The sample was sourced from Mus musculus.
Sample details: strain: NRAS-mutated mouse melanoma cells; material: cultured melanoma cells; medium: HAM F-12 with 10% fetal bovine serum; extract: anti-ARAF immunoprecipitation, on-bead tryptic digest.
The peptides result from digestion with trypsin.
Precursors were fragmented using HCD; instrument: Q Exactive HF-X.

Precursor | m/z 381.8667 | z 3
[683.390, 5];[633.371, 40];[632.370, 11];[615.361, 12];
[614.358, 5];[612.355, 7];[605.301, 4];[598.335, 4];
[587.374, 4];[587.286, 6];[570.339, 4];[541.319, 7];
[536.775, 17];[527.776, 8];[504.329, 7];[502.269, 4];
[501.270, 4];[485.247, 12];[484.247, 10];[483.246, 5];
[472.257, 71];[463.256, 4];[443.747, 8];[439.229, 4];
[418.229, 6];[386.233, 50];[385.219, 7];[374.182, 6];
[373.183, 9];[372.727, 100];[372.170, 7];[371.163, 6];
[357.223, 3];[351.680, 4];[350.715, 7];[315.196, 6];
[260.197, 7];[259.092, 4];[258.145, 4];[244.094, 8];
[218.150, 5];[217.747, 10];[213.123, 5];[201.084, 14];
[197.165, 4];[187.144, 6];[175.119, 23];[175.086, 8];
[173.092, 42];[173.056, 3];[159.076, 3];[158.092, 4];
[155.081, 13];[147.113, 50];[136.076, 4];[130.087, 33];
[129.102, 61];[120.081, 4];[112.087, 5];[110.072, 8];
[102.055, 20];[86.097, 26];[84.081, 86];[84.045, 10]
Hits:
* AEGDAAALNRR [firm, 99%]
Mods: none; Theoretical neutral mass: 1142.5792 Da; Intensity explained: 36%; Bond coverage: 7 of 10; Protein's organism: Mus musculus; Observed mass: 1142.578 Da
Ion assignments: 84.05 (Imm-E-H2O) | 86.10 (Imm-L/I) | 102.06 (Imm-E) | 112.09 (Imm-R-NH3) | 158.09 (y1-NH3) | 173.09 (a2) | 175.12 (y1) | 201.08 (b2) | 244.09 (int(GDA)) | 315.20 (y5²⁺) | 350.72 (y6²⁺) | 386.23 (y7²⁺) | 443.75 (y8²⁺) | 463.26 (y9-H2O²⁺) | 472.26 (y9²⁺) | 527.78 (y10-H2O²⁺) | 536.78 (y10²⁺) | 541.32 (y4-NH3) | 612.36 (y5-NH3) | 683.39 (y6-NH3)